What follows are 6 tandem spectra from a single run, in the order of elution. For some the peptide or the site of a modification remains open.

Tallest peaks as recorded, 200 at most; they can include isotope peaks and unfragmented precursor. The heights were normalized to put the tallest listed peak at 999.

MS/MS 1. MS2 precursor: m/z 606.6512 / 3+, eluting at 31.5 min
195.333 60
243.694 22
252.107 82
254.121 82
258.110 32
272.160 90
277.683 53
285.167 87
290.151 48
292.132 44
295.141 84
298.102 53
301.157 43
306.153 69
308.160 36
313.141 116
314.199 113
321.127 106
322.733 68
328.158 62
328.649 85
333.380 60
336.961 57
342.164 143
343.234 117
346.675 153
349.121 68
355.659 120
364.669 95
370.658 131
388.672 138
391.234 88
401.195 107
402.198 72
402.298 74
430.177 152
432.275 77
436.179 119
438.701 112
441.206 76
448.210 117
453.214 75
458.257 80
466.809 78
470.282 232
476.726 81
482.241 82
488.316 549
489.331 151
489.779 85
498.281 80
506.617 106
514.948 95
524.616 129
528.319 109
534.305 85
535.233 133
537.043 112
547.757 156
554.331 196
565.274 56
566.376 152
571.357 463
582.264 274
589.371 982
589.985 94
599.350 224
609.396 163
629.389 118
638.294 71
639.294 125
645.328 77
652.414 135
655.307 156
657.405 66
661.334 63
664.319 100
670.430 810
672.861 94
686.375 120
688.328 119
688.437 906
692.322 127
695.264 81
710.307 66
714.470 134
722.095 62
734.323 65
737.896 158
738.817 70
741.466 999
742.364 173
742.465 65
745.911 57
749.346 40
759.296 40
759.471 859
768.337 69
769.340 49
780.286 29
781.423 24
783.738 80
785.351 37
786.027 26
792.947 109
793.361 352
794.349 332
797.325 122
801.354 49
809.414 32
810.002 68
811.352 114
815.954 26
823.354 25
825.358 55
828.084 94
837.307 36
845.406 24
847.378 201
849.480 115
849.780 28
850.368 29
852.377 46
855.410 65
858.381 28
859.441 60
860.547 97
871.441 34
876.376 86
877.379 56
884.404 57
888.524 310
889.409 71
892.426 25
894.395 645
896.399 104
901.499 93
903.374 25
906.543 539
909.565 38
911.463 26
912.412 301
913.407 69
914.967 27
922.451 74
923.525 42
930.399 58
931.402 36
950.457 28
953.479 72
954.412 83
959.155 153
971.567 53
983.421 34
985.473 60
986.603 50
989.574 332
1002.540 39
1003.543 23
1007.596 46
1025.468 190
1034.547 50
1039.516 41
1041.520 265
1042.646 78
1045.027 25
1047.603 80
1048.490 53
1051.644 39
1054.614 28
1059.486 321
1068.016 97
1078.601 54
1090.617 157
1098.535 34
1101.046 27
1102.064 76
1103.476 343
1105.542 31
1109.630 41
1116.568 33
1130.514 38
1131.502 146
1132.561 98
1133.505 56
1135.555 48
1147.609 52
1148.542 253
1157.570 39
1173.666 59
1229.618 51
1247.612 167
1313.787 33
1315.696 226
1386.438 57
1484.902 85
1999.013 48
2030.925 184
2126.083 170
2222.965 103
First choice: no peptide assigned

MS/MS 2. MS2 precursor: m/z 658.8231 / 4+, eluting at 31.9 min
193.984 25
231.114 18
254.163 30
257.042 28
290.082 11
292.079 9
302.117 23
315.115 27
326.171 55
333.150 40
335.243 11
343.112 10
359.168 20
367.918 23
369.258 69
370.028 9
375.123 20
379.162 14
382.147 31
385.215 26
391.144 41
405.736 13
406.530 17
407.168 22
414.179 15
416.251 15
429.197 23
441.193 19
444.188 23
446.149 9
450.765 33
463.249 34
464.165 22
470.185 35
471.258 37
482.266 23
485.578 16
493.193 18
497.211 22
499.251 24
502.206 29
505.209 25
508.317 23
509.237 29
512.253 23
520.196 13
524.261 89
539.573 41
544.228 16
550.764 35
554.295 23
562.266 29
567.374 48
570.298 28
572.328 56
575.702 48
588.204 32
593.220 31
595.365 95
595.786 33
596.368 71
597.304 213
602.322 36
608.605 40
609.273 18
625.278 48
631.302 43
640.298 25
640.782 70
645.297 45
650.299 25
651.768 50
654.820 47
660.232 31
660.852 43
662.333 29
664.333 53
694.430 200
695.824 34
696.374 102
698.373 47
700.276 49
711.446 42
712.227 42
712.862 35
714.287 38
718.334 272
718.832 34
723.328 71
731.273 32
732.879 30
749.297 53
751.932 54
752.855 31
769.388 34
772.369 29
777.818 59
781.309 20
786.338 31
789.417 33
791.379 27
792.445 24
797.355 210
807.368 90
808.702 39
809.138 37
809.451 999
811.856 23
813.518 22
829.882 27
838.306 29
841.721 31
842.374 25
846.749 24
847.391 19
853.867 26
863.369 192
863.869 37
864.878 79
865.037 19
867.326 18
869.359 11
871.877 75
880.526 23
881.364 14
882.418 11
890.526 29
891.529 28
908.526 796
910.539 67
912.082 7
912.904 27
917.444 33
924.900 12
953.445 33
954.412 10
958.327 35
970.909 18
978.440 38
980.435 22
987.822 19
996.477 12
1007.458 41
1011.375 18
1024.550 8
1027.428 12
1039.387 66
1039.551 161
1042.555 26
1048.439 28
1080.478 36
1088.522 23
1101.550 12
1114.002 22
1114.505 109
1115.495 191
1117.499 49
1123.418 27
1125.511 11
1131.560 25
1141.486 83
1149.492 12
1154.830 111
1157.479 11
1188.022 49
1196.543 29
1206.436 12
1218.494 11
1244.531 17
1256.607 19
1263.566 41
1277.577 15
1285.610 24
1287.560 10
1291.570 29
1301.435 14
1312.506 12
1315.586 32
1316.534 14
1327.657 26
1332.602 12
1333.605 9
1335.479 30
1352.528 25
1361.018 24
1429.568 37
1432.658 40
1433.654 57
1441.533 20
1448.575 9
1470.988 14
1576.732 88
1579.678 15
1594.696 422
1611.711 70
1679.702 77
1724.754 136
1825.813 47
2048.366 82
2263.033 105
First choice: LVRPEVDVMC(cam)TAFHDNEET(-h2o)FLK
Est. probability: 50%
Close rivals: LVRPEVDVMC(cam)TAFHDNEE(-h2o)TFLK (prob. 25%); anything else (prob. 25%)
The doubt is over which residue is modified.
Fragment assignments (best match):
809.45,b7
908.53,b8
797.36,y13++
694.43,b6
1039.55,b9
1724.75,y14
1114.51,y9
595.37,b5
807.37,y20+++
596.37,b5 isotope
369.26,b3
1433.65,y12
326.17,internal-PEV
631.30,y10++
391.14,internal-VMC(cam)
1007.46,b17++
608.61,y15+++
602.32,y5-NH3
1315.59,y11-NH3
890.53,b8-H2O
891.53,b8-H2O isotope
853.87,y14-H2O++
880.53,a8
464.17,internal-MC(cam)TA
1244.53,y10-NH3
1332.60,y11
1333.61,y11 isotope

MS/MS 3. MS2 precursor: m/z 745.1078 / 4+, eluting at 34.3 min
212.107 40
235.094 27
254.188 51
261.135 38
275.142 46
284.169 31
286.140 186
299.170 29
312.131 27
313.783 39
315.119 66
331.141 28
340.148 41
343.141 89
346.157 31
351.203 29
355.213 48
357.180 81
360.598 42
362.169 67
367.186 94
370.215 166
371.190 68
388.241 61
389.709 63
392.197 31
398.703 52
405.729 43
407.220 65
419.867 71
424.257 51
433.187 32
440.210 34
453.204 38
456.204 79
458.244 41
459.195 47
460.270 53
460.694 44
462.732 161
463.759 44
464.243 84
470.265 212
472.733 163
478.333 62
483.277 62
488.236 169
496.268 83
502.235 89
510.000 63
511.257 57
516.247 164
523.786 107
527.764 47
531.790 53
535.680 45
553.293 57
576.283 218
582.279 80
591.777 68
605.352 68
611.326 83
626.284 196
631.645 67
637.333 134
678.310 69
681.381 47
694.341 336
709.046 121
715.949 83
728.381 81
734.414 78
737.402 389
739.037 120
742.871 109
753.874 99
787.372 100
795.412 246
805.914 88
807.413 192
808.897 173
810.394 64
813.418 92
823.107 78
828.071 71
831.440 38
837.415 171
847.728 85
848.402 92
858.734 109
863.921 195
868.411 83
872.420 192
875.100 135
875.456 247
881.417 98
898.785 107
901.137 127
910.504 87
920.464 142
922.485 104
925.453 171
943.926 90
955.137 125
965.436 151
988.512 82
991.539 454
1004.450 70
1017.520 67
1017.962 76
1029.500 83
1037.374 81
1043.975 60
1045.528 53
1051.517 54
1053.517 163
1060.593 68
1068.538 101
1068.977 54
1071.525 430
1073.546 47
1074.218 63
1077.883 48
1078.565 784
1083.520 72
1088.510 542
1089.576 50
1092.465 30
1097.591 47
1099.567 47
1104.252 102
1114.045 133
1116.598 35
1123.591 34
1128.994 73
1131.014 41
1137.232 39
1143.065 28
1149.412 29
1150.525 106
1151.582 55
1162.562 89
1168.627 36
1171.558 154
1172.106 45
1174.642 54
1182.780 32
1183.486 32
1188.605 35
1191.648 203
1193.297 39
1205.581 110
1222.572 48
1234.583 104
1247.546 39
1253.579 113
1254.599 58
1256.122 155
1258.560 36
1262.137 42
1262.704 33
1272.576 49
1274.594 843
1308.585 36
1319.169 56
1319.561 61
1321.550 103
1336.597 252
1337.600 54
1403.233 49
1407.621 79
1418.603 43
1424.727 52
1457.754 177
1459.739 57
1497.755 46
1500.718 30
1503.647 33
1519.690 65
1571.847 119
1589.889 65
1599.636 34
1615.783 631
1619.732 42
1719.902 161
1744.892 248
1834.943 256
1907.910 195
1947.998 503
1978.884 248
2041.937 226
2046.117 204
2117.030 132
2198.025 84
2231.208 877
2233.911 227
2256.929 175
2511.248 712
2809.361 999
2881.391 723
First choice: SSHVGGTLGQFYQEVLWGSPAASDDGRR
Est. probability: 90%
Mods: none
Chemical formula: C129H193N39O43
Fragment assignments:
1274.59,y12
1615.78,y15
1088.51,y11
1071.53,b11
694.34,y13++
470.27,internal-QEVL
626.28,b7
863.92,y16-NH3++
872.42,y16++
837.42,y23+++
516.25,y10++
1053.52,b11-H2O
472.73,y9++
462.73,b10++
1171.56,b23-H2O++
1234.58,b12
787.37,b15-NH3++
357.18,internal-QEV
388.24,y3
398.70,b9++
299.17,internal-LGQ
331.14,internal-WGS
312.13,b3

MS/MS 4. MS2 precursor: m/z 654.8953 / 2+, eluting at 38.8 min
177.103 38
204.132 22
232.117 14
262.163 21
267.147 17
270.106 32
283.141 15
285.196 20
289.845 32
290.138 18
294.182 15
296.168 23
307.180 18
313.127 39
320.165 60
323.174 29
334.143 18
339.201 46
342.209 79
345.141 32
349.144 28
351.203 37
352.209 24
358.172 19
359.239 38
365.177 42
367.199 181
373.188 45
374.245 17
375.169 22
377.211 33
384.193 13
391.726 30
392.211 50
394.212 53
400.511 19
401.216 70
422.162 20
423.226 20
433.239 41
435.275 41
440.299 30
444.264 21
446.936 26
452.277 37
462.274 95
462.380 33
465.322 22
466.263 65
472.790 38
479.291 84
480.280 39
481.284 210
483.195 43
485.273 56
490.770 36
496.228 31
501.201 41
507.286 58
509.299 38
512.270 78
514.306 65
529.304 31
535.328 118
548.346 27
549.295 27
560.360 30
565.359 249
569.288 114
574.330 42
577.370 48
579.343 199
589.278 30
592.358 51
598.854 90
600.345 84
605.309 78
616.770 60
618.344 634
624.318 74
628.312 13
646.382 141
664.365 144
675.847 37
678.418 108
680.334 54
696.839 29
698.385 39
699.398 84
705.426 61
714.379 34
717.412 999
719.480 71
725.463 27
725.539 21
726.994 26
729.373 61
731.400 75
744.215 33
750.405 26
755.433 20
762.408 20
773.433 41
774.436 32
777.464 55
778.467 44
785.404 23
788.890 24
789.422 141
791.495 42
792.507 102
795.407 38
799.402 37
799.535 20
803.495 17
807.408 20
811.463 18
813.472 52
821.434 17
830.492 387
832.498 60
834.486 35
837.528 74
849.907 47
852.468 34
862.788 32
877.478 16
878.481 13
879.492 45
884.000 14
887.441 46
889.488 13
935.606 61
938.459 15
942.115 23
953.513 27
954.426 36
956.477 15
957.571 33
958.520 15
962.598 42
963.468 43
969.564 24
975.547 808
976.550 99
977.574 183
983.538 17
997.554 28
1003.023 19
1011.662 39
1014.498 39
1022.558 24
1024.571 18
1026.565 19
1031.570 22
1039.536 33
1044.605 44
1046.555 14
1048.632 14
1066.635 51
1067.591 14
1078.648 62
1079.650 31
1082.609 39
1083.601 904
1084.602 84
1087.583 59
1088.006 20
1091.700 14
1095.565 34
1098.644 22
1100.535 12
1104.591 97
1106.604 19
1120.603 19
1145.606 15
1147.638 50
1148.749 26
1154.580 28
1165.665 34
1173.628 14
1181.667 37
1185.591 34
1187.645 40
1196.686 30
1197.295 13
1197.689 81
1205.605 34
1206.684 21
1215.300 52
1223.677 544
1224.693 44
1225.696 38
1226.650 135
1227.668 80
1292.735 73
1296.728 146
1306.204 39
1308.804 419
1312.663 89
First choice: no confident match

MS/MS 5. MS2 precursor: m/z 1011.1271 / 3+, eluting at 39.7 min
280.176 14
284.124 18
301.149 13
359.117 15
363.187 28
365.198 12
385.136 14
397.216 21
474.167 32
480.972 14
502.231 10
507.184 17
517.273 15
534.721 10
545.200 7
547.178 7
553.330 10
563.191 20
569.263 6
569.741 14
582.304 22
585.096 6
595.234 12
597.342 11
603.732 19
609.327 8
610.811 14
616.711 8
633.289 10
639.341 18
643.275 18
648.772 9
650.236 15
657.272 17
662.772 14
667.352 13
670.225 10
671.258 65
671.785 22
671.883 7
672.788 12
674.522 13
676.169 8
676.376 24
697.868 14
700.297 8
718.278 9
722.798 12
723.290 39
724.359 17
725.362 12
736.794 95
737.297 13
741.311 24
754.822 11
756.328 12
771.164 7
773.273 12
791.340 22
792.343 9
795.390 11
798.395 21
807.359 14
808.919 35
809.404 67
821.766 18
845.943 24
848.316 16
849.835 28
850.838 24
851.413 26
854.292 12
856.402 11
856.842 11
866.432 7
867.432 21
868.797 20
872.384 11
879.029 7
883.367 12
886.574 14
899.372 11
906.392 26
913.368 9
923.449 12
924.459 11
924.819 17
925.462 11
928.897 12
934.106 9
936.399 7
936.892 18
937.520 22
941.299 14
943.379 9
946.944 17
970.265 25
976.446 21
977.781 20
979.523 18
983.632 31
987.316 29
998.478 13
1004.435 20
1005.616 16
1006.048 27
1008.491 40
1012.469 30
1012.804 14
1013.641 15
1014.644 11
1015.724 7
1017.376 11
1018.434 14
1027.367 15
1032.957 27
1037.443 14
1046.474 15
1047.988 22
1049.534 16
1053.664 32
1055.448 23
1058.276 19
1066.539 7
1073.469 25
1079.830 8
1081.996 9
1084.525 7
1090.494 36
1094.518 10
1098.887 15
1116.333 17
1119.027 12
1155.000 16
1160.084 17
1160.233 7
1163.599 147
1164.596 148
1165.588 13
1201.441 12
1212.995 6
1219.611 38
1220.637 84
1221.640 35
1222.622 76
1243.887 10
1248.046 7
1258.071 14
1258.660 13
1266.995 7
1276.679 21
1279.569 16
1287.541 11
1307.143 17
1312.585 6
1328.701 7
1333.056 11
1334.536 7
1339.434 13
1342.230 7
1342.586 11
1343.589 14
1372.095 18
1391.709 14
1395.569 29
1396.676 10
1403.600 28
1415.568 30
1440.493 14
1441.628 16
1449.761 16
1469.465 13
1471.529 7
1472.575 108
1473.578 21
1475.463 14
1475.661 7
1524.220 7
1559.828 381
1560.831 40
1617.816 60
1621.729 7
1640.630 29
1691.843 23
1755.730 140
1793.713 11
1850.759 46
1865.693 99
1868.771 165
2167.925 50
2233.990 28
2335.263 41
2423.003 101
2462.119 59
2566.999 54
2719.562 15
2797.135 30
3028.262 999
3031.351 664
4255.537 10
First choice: SHC(cam)IAEVENDEM(cam)PADLPSLAADFVESK
Est. probability: 10%
Close rivals: (cam)-SHC(cam)IAEVENDEMPADLPSLAADFVESK (prob. 10%); SH(cam)C(cam)IAEVENDEMPADLPSLAADFVESK (prob. 10%); anything else (prob. 70%)
The doubt is over which residue is modified.
Fragment assignments (best match):
1559.83,y15
1868.77,b16
1164.60,y11 isotope
1163.60,y11
1755.73,b15
1472.58,b12
2423.00,b22
736.79,b12++
1850.76,b16-H2O
1560.83,y15 isotope
363.19,y3
582.30,y11++
1276.68,y12
1473.58,b12 isotope
979.52,y9
724.36,y6
1049.53,y10-NH3
1018.43,b18-NH3++
1391.71,y13
385.14,b3
737.30,b12++ isotope
1258.66,y12-H2O
725.36,y6 isotope
795.39,y7
609.33,y5
1066.54,y10
866.43,y8

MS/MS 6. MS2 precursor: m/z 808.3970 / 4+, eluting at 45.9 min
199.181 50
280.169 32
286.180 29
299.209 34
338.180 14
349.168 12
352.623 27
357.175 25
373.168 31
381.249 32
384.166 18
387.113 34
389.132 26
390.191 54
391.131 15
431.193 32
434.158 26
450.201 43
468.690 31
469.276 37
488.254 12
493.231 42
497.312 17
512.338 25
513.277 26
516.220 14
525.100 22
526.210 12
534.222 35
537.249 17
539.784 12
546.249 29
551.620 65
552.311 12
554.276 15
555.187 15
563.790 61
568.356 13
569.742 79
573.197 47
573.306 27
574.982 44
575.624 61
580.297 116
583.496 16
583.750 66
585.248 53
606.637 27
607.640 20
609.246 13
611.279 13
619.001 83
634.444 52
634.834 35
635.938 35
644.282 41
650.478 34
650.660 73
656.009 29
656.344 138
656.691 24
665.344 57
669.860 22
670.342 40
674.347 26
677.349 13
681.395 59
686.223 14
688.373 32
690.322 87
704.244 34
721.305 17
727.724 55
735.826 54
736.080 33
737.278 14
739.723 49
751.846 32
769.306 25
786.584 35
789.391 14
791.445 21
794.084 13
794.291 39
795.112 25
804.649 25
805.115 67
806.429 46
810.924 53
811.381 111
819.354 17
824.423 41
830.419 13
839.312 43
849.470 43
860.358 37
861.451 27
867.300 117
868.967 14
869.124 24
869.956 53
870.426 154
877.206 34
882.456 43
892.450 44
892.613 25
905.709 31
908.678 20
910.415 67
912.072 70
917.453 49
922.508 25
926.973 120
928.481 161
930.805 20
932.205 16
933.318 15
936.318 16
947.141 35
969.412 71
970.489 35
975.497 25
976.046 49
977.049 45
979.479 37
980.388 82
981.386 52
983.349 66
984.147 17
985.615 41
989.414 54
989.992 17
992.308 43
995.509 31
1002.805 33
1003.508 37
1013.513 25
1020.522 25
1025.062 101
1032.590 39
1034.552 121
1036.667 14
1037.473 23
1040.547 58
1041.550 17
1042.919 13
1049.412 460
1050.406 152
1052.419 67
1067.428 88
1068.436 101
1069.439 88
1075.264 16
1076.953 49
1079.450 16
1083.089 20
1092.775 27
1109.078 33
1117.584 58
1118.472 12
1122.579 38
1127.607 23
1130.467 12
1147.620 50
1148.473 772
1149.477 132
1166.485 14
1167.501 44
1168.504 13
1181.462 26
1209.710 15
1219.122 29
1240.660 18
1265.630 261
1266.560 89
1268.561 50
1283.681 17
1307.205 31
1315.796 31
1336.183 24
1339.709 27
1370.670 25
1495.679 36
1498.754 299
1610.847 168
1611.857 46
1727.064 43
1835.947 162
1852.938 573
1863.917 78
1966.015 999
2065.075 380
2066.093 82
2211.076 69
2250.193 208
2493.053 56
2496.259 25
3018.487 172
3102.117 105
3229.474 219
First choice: MPC(cam)AEDYLSVVLNQLC(cam)VLHEK(cam)TPVSDR
Est. probability: 15%
Close rivals: MPC(cam)AEDYLSVVLNQLC(cam)VLHE(cam)KTPVSDR (prob. 10%); MPC(cam)AEDYLSVVLNQLC(cam)VLH(cam)EKTPVSDR (prob. 10%); anything else (prob. 65%)
The doubt is over which residue is modified.
Fragment assignments (best match):
1966.02,y16
1148.47,b10-H2O
1852.94,y15
1049.41,b9-H2O
2065.08,y17
1610.85,y13
1835.95,y15-NH3
1050.41,b9-H2O isotope
656.34,y6-H2O
1149.48,b10-H2O isotope
926.97,y15++
867.30,b7
580.30,y14+++
1068.44,b9 isotope
1067.43,b9
1069.44,b9 2nd isotope
2066.09,y17 isotope
980.39,b8
1117.58,y19-NH3++
869.96,y14++
981.39,b8 isotope
573.20,internal-PC(cam)AED
1611.86,y13 isotope
839.31,a7
469.28,internal-LNQL
970.49,y8-H2O
704.24,b6
656.01,y16+++
861.45,y14-NH3++
573.31,y5
389.13,b3
674.35,y6
554.28,y9-H2O++
1166.49,b10
686.22,b6-H2O

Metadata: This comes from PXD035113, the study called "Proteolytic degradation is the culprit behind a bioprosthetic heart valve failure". The sample material stems from Homo sapiens. Enzyme used for proteolysis: trypsin. Instrument: maXis.